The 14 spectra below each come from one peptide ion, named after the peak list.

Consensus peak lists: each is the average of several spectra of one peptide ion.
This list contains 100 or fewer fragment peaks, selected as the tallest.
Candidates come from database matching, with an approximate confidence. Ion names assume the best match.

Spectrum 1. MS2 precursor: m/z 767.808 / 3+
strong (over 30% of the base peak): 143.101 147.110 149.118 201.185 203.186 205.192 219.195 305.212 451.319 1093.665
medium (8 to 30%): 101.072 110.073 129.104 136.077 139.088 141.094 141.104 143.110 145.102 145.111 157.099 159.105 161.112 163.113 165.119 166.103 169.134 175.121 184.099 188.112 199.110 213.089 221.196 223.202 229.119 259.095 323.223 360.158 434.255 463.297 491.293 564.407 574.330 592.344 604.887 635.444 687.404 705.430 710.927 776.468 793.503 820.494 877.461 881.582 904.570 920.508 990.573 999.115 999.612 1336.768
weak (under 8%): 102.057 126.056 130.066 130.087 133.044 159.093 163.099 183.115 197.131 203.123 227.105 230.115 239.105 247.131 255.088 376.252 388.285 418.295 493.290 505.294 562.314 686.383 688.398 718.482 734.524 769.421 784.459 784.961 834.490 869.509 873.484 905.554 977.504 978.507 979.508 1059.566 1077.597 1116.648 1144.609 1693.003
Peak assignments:
mz,ion
159.093,imm(W)
305.212,intact tag
360.158,int(PDF)
451.319,y1
463.297,a1
491.293,b1
564.407,y2
574.330,b2-18
592.344,b2
604.887,b5(2+)
635.444,y3
705.430,b3
710.927,b7(2+)
718.482,int(TLAK(itraq8))
734.524,y4
776.468,b4
784.459,b8(2+)
784.961,b8(2+) iso1
869.509,b10(2+)
881.582,y5
1093.665,y7
Top candidate: (itraq8)-WTLAK(itraq8)PDFVALK(itraq8)
Chance of being right: 99%
Explained intensity: 24%

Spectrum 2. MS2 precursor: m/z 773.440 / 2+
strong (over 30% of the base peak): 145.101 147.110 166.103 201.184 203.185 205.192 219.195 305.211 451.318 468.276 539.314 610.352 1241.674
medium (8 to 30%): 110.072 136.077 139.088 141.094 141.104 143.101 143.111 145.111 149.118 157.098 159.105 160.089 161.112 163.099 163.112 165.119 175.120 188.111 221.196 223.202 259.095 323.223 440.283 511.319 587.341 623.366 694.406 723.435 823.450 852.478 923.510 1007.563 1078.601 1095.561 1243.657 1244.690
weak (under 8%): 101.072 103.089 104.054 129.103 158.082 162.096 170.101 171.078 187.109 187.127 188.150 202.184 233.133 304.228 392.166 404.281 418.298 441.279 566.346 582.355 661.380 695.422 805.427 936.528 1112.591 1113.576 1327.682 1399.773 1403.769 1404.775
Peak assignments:
mz,ion
136.077,imm(Y)
305.211,intact tag
440.283,a1
441.279,a1 iso1
451.318,y1
468.276,b1
511.319,a2
539.314,b2
566.346,y2
582.355,a3
610.352,b3
623.366,y3
694.406,y4
695.422,y4 iso1
723.435,b4
805.427,y5-18
823.450,y5
852.478,b5
923.510,b6
936.528,y6
1007.563,y7
1078.601,y8
1095.561,b8
Top candidate: (itraq8)-YAAIEAGDK(itraq8)
Chance of being right: 99%
Explained intensity: 34%

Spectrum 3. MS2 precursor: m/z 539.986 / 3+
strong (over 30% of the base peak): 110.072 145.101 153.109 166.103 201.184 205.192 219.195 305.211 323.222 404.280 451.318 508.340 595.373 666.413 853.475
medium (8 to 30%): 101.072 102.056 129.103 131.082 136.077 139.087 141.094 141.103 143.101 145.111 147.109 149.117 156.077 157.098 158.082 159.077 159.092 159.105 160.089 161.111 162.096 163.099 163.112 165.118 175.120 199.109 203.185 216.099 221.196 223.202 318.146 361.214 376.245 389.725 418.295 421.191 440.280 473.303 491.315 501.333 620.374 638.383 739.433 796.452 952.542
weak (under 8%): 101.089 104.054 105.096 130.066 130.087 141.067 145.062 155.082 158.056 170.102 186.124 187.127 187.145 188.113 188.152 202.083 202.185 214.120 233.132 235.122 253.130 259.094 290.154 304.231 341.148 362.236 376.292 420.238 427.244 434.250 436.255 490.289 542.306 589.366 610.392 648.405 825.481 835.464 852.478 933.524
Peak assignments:
mz,ion
214.120,int(GGV)
216.099,int(TGG)
305.211,intact tag
404.280,b1
451.318,y1
473.303,b2-18
491.315,b2
508.340,y2
595.373,y3
610.392,a3
620.374,b3-18
638.383,b3
648.405,y4-18
666.413,y4
739.433,b4
796.452,b5
825.481,a6
835.464,b6-18
853.475,b6
952.542,b7
Top candidate: (itraq8)-VSFTGGVASGK(itraq8)
Chance of being right: 99%
Explained intensity: 30%

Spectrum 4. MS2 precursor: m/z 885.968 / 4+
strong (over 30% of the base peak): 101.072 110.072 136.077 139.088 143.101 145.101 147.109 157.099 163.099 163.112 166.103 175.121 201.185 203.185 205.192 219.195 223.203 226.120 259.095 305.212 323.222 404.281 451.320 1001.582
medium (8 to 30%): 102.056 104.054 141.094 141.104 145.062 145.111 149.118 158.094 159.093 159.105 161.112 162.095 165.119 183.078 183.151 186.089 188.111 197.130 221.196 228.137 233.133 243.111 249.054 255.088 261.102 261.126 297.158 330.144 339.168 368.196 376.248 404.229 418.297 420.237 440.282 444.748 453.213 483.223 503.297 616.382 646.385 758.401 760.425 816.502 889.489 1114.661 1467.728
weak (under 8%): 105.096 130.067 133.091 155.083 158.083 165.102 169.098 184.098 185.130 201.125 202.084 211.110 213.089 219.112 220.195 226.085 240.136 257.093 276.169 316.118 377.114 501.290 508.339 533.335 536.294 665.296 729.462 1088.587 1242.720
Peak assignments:
mz,ion
101.072,imm(Q)
104.054,imm(M)
158.094,y1-17
175.121,y1
276.169,y2
305.212,intact tag
404.229,y3
404.281,b1
501.290,y9(2+)
503.297,y4
616.382,y5
646.385,b3
729.462,y6
760.425,b4
816.502,y7
1001.582,b6
1088.587,b7
1114.661,y10
1242.720,y11
Top candidate: (itraq8)-VQNNQISGGQLGGMPQAADQQLNASIIVQTR
Chance of being right: 99%
Explained intensity: 20%

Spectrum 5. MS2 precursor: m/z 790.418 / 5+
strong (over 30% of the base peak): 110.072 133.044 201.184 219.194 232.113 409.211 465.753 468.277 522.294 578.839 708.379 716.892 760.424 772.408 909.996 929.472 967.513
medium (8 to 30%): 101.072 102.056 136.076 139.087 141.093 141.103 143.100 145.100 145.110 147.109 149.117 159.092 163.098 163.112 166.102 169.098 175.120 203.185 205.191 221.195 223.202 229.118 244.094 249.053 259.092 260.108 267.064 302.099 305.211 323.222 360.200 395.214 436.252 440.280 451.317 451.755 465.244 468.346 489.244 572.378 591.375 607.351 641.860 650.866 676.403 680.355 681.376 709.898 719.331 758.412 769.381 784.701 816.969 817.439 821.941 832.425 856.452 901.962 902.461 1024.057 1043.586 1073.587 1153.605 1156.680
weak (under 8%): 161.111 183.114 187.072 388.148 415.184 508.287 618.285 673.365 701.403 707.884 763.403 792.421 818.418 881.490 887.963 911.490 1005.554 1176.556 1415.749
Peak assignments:
mz,ion
101.072,imm(Q)
102.056,imm(E)
110.072,imm(H)
133.044,imm(C(cam))
136.076,imm(Y)
175.120,y1
187.072,int(GE)
229.118,int(LD)
232.113,int(VC(cam)-28)
244.094,int(DQ)
259.092,int(EE)
260.108,int(VC(cam))
302.099,int(DGE)
305.211,intact tag
360.200,y3
388.148,int(GSDQ)
409.211,b4(2+)
415.184,int(LDGE)
440.280,a1
465.244,y8(2+)
465.753,b5(2+)
468.277,b1
489.244,y4
522.294,b6(2+)
578.839,b7(2+)
591.375,int(TGK(itraq8))
607.351,b8(2+)
618.285,y5
641.860,b9-18(2+)
650.866,b9(2+)
680.355,b3
708.379,b10(2+)
709.898,y10(2+)
719.331,y6
760.424,y11(2+)
763.403,b11-18(2+)
772.408,b11(2+)
816.969,y12(2+)
821.941,b12(2+)
832.425,y7
881.490,y13(2+)
901.962,b13(2+)
902.461,b13(2+) iso1
909.996,y14(2+)
929.472,y8
967.513,y15(2+)
1024.057,y16(2+)
1043.586,b6
1073.587,y17(2+)
1153.605,y18(2+)
1156.680,b7
1415.749,b10
Top candidate: (itraq8)-YPDHLIIGSDQVC(cam)VLDGEITGK(itraq8)PLTEENAR
Chance of being right: 99%
Explained intensity: 66%

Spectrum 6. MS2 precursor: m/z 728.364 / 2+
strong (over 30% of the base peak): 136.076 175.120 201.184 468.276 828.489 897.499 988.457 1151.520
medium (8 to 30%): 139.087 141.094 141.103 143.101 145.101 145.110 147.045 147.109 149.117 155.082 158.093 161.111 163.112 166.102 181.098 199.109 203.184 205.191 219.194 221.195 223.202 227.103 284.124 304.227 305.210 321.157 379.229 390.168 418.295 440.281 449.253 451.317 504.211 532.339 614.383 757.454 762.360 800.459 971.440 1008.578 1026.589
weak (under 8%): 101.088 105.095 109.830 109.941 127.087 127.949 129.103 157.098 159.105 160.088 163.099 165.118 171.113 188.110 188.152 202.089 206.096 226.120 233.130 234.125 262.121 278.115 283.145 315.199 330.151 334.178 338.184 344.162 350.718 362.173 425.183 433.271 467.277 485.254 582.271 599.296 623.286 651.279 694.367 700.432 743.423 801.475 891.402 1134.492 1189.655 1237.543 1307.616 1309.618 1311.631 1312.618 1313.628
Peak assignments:
mz,ion
136.076,imm(Y)
158.093,y1-17
175.120,y1
305.210,intact tag
321.157,y2-17
338.184,y2
390.168,int(PEY)
425.183,int(YNF)
440.281,a1
468.276,b1
485.254,y3
504.211,int(PEYN)
582.271,y4-17
599.296,y4
651.279,int(PEYNF)
762.360,y5
891.402,y6
988.457,y7
Top candidate: (itraq8)-YPEYNFYR
Chance of being right: 99%
Explained intensity: 32%

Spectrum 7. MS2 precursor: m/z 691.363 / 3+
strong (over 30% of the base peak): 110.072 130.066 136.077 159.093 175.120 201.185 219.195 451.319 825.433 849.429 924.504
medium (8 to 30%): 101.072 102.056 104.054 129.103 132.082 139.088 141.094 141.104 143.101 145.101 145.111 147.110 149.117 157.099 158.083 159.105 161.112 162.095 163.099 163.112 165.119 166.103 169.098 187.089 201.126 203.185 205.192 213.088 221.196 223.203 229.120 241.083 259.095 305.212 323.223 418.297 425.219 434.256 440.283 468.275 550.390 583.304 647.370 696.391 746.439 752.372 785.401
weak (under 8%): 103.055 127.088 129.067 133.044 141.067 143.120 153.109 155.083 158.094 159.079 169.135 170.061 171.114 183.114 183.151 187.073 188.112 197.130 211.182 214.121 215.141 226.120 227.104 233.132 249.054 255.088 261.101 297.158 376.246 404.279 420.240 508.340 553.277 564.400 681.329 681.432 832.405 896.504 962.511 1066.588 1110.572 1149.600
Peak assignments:
mz,ion
101.072,imm(Q)
102.056,imm(E)
136.077,imm(Y)
158.094,y1-17
159.093,imm(W)
175.120,y1
297.158,int(PAQ)
305.212,intact tag
425.219,y7(2+)
440.283,a1
468.275,b1
553.277,y4
583.304,b2
681.329,y5
696.391,b3
752.372,y6
825.433,b4
832.405,y7-17
849.429,y7
896.504,a5
924.504,b5
962.511,y8
1110.572,b6
Top candidate: (itraq8)-YDLEVWIPAQNTYR
Chance of being right: 99%
Explained intensity: 35%

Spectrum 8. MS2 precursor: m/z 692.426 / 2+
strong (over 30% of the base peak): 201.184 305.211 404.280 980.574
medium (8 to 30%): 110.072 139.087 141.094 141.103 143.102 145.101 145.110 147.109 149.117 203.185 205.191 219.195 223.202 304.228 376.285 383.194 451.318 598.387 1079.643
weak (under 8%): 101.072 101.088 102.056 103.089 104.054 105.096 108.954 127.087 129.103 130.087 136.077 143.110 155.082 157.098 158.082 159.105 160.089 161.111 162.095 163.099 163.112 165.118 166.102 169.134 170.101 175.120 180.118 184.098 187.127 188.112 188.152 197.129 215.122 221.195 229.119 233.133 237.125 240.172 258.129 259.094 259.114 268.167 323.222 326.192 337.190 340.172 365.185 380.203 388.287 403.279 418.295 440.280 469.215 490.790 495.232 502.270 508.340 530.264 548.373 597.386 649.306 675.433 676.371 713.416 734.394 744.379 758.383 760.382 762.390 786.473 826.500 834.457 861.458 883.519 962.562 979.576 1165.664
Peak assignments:
mz,ion
268.167,int(PGL)
305.211,intact tag
376.285,a1
383.194,int(PGLD)
404.280,b1
451.318,y1
490.790,y6(2+)
530.264,int(PGLDF)
598.387,y2
713.416,y3
786.473,b5
826.500,y4
883.519,y5
962.562,y6-18
980.574,y6
Top candidate: (itraq8)-VPGLDFK(itraq8)
Chance of being right: 99%
Explained intensity: 39%

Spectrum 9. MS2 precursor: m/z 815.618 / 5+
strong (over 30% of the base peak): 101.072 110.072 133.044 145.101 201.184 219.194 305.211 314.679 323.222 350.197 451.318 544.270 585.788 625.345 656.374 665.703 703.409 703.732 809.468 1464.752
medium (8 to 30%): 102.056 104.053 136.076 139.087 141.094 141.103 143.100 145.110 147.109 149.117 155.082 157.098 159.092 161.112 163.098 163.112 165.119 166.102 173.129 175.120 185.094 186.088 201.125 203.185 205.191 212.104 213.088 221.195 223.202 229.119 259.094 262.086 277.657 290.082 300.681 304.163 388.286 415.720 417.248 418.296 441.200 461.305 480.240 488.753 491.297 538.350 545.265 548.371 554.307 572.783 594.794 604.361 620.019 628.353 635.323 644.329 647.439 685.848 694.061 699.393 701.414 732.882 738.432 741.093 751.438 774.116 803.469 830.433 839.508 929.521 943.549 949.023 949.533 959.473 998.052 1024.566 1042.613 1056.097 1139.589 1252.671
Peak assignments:
mz,ion
101.072,imm(Q)
102.056,imm(E)
104.053,imm(M)
110.072,imm(H)
133.044,imm(C(cam))
159.092,imm(W)
175.120,y1
277.657,y4(2+)
304.163,y2
305.211,intact tag
314.679,b2(2+)
350.197,b3(2+)
415.720,b4(2+)
417.248,y3
441.200,int(PDLD)
480.240,b5(2+)
491.297,b1
544.270,b6(2+)
554.307,y4
585.788,b7-18(2+)
594.794,b7(2+)
625.345,y5
628.353,b2
635.323,b8-18(2+)
644.329,b8(2+)
647.439,int(TIK(itraq8))
685.848,b9-18(2+)
699.393,b3
732.882,y13(2+)
738.432,y6
809.468,y7
830.433,b4
949.023,y14(2+)
949.533,y14(2+) iso1
959.473,b5
1024.566,y9
1056.097,y16(2+)
1139.589,y10
1252.671,y11
1464.752,y13
Top candidate: (itraq8)-WHAMEQTVTTC(cam)EGQTIK(itraq8)PDLDSQAIAHIER
Chance of being right: 99%
Explained intensity: 43%

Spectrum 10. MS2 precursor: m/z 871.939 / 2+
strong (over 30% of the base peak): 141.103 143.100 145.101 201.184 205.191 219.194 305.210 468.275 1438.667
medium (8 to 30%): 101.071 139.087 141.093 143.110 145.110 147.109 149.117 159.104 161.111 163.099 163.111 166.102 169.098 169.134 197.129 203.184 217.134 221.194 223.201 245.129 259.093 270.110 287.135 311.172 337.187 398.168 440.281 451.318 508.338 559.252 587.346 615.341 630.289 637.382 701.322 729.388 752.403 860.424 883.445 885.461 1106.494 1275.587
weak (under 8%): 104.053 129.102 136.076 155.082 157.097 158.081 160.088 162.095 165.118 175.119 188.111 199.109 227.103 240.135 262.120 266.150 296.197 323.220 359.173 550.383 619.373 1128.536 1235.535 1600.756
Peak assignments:
mz,ion
104.053,imm(M)
136.076,imm(Y)
305.210,intact tag
440.281,a1
451.318,y1
468.275,b1
508.338,y2
587.346,a2
615.341,b2
619.373,y3-18
637.382,y3
729.388,b3
752.403,y4
860.424,b4
883.445,y5
1106.494,b6
1128.536,y7
1235.535,b7
1275.587,y8
Top candidate: (itraq8)-YFNMMDEGK(itraq8)
Chance of being right: 99%
Explained intensity: 26%

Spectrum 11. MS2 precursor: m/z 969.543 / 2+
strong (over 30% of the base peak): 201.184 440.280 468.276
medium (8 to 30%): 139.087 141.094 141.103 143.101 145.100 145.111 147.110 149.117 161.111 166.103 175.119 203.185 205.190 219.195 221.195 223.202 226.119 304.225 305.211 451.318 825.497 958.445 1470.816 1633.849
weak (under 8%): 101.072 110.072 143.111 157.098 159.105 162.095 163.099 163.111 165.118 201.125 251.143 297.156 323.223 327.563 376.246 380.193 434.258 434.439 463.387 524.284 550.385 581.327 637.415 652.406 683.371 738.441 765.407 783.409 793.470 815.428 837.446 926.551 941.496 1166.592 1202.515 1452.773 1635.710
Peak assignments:
mz,ion
101.072,imm(Q)
297.156,int(PQA)
305.211,intact tag
440.280,a1
451.318,y1
468.276,b1
550.385,y2
637.415,y3
825.497,y5
926.551,y6
1452.773,y11-18
1470.816,y11
Top candidate: (itraq8)-YPQATFTSTSVK(itraq8)
Chance of being right: 99%
Explained intensity: 34%

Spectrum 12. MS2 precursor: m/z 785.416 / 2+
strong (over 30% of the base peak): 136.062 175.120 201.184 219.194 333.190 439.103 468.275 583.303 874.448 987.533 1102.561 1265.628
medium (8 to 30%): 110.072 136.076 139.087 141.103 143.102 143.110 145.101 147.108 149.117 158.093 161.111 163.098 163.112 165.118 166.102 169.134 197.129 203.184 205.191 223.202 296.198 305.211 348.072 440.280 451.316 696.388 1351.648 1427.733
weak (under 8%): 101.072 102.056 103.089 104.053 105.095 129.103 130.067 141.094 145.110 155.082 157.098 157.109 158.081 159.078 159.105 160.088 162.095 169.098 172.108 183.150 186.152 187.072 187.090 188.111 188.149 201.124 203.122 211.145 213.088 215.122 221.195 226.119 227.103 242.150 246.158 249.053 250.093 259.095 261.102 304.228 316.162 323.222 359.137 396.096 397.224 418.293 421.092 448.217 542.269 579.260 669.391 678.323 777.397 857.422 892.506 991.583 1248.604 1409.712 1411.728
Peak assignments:
mz,ion
104.053,imm(M)
136.076,imm(Y)
157.109,y1-18
158.093,y1-17
159.078,int(SA)
169.134,int(PV-28)
175.120,y1
183.150,int(IP-28)
197.129,int(PV)
211.145,int(IP)
246.158,y2
296.198,int(PVV)
305.211,intact tag
316.162,y3-17
333.190,y3
440.280,a1
448.217,y4
468.275,b1
542.269,int(PVVMD)
579.260,y5
583.303,b2
678.323,y6
696.388,b3
777.397,y7
857.422,y8-17
874.448,y8
892.506,b5
987.533,y9
991.583,b6
1102.561,y10
Top candidate: (itraq8)-YDIPVVMDSAR
Chance of being right: 99%
Explained intensity: 46%

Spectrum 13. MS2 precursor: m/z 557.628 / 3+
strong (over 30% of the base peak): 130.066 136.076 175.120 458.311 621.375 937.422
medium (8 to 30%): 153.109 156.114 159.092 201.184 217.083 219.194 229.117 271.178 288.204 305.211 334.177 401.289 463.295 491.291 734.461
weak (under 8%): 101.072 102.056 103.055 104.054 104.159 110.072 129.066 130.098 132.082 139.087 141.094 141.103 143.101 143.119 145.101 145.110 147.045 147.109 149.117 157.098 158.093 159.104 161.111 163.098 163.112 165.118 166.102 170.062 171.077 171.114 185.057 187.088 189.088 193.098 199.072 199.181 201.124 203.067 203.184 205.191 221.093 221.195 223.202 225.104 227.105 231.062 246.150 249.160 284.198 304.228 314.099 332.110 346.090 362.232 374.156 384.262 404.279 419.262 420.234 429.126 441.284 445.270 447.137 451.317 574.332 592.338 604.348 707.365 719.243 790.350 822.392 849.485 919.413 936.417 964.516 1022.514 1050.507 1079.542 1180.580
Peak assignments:
mz,ion
136.076,imm(Y)
143.119,int(GI-28)
158.093,y1-17
159.092,imm(W)
171.114,int(GI)
175.120,y1
189.088,int(TD-28)
193.098,int(YG-28)
199.072,int(TD-18)
201.124,int(DL-28)
203.067,int(DD-28)
217.083,int(TD)
221.093,int(YG)
229.117,int(DL)
231.062,int(DD)
271.178,y2-17
284.198,int(GII)
288.204,y2
305.211,intact tag
314.099,int(TDD-18)
332.110,int(TDD)
334.177,int(LYG)
346.090,int(DDD)
384.262,y3-17
401.289,y3
441.284,y4-17
447.137,int(TDDD)
458.311,y4
463.295,a1
491.291,b1
574.332,b2-18
592.338,b2
604.348,y5-17
621.375,y5
707.365,b3
734.461,y6
822.392,b4
849.485,y7
919.413,b5-18
937.422,b5
964.516,y8
1022.514,a6
1050.507,b6
1079.542,y9
1180.580,y10
Top candidate: (itraq8)-WTDDDLYGIIR
Chance of being right: 99%
Explained intensity: 72%

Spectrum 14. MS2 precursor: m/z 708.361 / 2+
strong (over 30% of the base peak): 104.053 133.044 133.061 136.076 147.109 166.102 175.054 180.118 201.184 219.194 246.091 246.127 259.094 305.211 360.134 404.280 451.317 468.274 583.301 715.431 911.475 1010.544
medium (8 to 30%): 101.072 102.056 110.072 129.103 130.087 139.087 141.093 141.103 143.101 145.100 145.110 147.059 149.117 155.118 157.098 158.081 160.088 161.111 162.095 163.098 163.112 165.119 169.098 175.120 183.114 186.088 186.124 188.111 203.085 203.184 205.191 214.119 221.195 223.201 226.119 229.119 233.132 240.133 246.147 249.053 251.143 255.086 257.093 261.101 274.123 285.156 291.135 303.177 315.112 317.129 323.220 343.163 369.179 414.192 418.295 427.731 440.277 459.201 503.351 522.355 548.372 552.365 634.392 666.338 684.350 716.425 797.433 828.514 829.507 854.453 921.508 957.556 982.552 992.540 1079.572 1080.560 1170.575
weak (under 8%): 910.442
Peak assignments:
mz,ion
133.044,imm(C(cam))
133.061,y1
136.076,imm(Y)
229.119,y2-17
246.147,y2
305.211,intact tag
440.277,a1
468.274,b1
583.301,b2
666.338,b3-18
684.350,b3
797.433,b4
854.453,b5
911.475,b6
982.552,a7
992.540,b7-18
1010.544,b7
1170.575,b8
Top candidate: (itraq8)-YN(deam)TLGGVC(cam)LN
Chance of being right: 99%
Explained intensity: 26%

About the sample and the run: This sample is of Escherichia coli origin. Frag. method: HCD.